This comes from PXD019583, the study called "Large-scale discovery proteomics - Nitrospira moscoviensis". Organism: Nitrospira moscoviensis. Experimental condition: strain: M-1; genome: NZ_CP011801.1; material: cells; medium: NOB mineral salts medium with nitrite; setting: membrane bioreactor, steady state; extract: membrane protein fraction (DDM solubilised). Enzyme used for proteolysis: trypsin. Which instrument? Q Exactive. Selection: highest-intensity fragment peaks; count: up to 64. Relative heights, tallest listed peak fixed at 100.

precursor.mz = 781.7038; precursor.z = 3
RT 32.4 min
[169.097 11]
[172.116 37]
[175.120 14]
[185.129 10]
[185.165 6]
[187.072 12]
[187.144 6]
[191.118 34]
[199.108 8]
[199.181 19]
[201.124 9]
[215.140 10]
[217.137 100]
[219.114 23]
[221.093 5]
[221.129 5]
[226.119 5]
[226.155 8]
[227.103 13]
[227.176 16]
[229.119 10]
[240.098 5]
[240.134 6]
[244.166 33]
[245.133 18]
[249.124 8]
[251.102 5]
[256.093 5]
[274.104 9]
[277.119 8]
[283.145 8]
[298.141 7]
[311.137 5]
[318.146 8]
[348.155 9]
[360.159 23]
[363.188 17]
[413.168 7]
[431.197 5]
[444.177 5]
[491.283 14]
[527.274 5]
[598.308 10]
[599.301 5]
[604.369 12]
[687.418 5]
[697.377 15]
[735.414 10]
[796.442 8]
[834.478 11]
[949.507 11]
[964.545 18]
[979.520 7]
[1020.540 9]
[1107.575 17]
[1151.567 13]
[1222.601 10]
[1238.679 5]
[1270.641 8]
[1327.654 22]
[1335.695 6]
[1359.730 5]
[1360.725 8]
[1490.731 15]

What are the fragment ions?
363.188 → y3
491.283 → y4
604.369 → y5
735.414 → y6
834.478 → y7
949.507 → y8
1020.540 → y9
1107.575 → y10
1270.641 → y11
1327.654 → y12
1490.731 → y13
245.133 → b2
360.159 → b3
431.197 → b4
217.137 → a2
256.093 → internal-DAS-18
274.104 → internal-DAS

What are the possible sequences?
MLDASSTFYGYSADVMLKSEK
P(correct): 99%
Runners-up: nothing close

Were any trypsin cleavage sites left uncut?
The enzyme failed to cut after K18, giving a count of 1.

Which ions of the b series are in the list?
b2, b3 and b4.